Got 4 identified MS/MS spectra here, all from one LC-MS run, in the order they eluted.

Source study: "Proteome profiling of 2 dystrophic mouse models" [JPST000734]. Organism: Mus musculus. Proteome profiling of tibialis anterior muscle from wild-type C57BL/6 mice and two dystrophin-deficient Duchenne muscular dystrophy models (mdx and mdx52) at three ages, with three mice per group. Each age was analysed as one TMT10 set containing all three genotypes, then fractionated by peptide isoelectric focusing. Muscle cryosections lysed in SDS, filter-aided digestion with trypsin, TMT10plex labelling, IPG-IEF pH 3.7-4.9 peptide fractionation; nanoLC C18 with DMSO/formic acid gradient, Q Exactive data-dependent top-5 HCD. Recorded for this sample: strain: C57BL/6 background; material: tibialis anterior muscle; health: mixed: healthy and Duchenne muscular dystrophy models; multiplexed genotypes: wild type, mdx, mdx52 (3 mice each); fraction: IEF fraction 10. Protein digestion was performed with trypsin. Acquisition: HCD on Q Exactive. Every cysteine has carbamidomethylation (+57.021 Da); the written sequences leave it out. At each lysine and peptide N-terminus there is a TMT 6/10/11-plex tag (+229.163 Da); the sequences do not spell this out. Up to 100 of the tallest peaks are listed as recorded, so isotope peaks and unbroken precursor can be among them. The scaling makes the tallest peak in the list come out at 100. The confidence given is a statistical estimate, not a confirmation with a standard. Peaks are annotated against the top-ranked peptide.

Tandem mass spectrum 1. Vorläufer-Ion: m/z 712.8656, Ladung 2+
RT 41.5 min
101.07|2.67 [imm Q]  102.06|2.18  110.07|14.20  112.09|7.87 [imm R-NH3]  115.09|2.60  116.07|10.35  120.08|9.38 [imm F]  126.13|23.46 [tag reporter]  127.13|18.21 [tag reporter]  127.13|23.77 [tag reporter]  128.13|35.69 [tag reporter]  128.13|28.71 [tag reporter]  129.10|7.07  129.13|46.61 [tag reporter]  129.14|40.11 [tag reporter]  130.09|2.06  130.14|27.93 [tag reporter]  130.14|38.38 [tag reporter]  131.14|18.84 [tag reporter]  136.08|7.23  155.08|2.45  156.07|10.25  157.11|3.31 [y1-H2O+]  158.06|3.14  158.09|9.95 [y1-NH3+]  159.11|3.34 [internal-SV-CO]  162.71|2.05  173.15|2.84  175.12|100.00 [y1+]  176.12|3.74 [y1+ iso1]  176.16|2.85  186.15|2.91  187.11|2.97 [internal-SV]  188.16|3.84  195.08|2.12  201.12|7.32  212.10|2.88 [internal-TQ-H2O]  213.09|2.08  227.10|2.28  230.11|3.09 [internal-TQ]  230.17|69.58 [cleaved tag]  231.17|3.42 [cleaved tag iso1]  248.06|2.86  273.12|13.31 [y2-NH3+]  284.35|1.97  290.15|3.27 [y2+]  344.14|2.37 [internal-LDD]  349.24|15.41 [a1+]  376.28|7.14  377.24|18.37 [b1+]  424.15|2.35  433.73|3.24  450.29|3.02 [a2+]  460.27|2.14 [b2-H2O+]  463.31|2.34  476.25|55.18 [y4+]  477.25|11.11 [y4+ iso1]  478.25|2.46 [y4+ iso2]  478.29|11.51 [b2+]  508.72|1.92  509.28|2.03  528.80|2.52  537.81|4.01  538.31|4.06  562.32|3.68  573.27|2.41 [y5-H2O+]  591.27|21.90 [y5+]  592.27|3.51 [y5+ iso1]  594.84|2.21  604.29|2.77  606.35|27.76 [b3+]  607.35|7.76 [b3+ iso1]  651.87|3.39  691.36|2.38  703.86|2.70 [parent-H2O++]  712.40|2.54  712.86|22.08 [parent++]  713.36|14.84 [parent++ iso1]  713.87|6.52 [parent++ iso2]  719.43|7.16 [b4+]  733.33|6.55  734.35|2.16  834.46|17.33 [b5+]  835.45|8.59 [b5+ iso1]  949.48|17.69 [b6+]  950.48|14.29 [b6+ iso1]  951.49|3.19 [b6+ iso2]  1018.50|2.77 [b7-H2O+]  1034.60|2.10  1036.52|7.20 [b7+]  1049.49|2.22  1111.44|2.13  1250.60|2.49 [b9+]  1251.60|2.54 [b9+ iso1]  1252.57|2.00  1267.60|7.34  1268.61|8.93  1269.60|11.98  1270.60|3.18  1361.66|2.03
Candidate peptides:
1. FTQLDDSVDR (confidence 0.99)
Precursor mass error: +1.4 ppm
Protein's organism: Mus musculus
Observed mass: 1423.717 Da

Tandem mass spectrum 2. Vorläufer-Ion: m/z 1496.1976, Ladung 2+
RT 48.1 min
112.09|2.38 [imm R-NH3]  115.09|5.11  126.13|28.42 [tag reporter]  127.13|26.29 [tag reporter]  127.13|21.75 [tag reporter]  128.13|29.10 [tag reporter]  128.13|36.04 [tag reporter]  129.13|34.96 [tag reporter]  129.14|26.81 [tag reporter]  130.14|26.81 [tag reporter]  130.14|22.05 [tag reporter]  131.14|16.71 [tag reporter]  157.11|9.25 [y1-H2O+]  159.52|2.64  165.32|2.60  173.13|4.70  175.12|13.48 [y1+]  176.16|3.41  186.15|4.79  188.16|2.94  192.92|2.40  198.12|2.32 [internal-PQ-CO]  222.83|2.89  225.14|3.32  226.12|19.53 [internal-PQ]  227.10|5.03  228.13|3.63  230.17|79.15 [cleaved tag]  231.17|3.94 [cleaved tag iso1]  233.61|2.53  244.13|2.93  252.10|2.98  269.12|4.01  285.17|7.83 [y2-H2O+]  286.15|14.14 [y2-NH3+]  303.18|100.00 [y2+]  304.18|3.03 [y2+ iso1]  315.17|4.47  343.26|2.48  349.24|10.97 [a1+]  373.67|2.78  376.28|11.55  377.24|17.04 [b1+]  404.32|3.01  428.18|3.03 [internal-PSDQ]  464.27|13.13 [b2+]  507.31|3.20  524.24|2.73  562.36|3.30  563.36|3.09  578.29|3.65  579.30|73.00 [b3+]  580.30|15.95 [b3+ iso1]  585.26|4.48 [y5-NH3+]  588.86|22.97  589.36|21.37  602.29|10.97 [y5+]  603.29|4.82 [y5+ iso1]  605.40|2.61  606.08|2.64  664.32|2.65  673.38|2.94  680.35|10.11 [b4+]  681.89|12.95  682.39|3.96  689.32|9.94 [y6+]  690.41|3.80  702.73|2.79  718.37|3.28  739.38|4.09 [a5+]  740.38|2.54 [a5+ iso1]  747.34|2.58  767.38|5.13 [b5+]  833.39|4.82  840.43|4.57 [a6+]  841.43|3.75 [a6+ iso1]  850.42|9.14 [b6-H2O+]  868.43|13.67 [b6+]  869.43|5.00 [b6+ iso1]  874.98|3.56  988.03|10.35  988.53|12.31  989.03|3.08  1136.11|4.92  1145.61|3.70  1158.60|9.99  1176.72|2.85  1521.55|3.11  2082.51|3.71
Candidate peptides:
1. FSDTSTPQNTGYLCEASTLSPSDQR (confidence 0.90)
Precursor mass error: +1.3 ppm
Protein's organism: Mus musculus
Observed mass: 2990.381 Da

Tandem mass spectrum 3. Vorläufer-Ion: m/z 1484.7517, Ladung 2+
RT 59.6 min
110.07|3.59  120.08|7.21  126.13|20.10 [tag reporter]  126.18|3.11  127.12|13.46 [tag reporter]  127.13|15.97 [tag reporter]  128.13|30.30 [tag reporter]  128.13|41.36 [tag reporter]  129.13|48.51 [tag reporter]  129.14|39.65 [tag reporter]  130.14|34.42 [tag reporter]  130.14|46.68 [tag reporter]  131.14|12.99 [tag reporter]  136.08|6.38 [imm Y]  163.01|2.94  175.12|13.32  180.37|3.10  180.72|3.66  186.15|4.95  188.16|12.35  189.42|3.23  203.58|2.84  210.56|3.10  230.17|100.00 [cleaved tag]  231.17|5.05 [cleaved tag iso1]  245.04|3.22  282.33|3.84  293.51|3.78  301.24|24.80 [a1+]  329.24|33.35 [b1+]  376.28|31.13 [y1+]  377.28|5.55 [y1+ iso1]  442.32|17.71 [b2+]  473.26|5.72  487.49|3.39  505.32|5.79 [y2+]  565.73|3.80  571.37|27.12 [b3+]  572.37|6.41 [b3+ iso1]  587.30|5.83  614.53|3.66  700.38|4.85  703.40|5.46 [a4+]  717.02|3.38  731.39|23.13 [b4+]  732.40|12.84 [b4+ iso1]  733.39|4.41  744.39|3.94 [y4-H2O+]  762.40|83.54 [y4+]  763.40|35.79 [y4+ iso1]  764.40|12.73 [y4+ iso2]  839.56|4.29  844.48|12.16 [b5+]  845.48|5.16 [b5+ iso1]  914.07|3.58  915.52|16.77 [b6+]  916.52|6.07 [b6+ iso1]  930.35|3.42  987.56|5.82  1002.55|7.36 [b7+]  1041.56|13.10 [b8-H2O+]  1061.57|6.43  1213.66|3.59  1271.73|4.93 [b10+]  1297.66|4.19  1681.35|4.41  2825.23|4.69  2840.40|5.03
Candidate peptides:
1. VLECLASGIVMPDGSGIYDPCEK (confidence 0.99)
Precursor mass error: +3.1 ppm
Protein's organism: Mus musculus
Observed mass: 2967.489 Da

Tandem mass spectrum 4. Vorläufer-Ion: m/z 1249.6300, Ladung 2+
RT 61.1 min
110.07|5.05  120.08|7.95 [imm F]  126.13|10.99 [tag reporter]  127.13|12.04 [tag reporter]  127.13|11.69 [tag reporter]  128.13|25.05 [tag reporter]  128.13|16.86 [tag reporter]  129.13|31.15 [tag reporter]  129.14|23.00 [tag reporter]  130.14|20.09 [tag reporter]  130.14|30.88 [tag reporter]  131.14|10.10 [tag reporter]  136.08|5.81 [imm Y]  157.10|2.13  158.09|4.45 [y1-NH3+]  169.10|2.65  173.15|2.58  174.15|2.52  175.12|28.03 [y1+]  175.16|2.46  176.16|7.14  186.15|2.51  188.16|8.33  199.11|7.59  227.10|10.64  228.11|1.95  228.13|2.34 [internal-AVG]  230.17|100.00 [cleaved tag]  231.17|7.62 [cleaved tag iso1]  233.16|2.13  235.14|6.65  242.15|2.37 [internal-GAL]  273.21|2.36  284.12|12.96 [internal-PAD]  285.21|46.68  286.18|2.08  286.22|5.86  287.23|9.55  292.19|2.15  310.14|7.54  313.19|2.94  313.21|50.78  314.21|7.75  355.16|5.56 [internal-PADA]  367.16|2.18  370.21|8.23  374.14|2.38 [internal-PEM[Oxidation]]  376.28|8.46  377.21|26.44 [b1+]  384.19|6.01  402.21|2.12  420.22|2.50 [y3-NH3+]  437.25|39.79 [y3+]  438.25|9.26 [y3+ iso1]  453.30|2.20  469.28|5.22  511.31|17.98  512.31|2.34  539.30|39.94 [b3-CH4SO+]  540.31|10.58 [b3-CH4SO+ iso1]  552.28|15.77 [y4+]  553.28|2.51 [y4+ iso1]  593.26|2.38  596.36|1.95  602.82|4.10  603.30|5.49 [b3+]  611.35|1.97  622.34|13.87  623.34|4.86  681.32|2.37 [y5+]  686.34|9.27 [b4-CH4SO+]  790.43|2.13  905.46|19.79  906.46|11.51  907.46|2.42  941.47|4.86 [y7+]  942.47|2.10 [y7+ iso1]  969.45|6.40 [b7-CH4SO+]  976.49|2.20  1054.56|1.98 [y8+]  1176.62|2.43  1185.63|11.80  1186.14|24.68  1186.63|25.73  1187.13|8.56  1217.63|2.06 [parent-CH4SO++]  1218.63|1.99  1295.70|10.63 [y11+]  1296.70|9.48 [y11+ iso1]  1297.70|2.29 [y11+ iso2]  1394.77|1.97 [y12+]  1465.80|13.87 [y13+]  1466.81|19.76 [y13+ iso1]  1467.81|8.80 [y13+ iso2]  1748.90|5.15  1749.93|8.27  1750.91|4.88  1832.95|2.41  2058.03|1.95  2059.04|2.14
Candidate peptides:
1. M[Oxidation]PEM[Oxidation]PADAVGALLFLEDYVR (confidence 0.99)
Precursor mass error: +0.7 ppm
Protein's organism: Mus musculus
Observed mass: 2497.245 Da